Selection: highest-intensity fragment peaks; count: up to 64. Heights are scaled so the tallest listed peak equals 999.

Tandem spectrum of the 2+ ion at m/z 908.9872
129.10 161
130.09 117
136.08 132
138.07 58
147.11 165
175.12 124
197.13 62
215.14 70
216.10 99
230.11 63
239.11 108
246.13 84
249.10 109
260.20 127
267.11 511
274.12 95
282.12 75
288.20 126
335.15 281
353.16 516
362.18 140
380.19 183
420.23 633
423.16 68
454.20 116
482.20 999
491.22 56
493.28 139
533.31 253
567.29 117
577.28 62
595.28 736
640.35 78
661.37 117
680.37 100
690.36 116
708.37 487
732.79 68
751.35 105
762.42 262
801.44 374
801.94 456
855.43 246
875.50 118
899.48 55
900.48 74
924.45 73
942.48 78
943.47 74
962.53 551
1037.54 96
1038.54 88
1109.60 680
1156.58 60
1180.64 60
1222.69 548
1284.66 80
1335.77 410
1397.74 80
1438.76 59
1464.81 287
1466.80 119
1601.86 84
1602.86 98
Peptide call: SQHELLFSLTQIC(cam)IK (confidence 0.99)
Mods: carbamidomethylation on C13
Molecular formula: C81H133N21O24S
Theoretical neutral mass: 1815.9553 Da
Precursor mass error: +2.5 ppm
Taxon: Homo sapiens
Ion assignments:
| m/z | ion |
|---|---|
| 129.10 | y1-H2O |
| 130.09 | y1-NH3 |
| 147.11 | y1 |
| 197.13 | internal LT-H2O |
| 215.14 | internal LT |
| 216.10 | b2 |
| 230.11 | internal TQ |
| 239.11 | internal HE-CO |
| 246.13 | internal IC(cam)-CO |
| 249.10 | internal HE-H2O |
| 260.20 | y2 |
| 267.11 | internal HE |
| 274.12 | internal IC(cam) |
| 335.15 | b3-H2O |
| 353.16 | b3 |
| 362.18 | internal HEL-H2O |
| 380.19 | internal HEL |
| 420.23 | y3 |
| 454.20 | a4 |
| 482.20 | b4 |
| 493.28 | internal HELL |
| 533.31 | y4 |
| 567.29 | a5 |
| 577.28 | b5-H2O |
| 595.28 | b5 |
| 661.37 | y5 |
| 680.37 | a6 |
| 690.36 | b6-H2O |
| 708.37 | b6 |
| 762.42 | y6 |
| 801.44 | y13++ |
| 801.94 | y13++ isotope |
| 855.43 | b7 |
| 875.50 | y7 |
| 924.45 | b8-H2O |
| 962.53 | y8 |
| 1037.54 | b9-H2O |
| 1038.54 | b9-H2O isotope |
| 1109.60 | y9 |
| 1222.69 | y10 |
| 1284.66 | b11 |
| 1335.77 | y11 |
| 1397.74 | b12 |
| 1464.81 | y12 |
| 1601.86 | y13 |
| 1602.86 | y13 isotope |

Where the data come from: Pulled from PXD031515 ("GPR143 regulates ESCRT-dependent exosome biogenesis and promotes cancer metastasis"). Sample from Homo sapiens. Instrument | Q Exactive.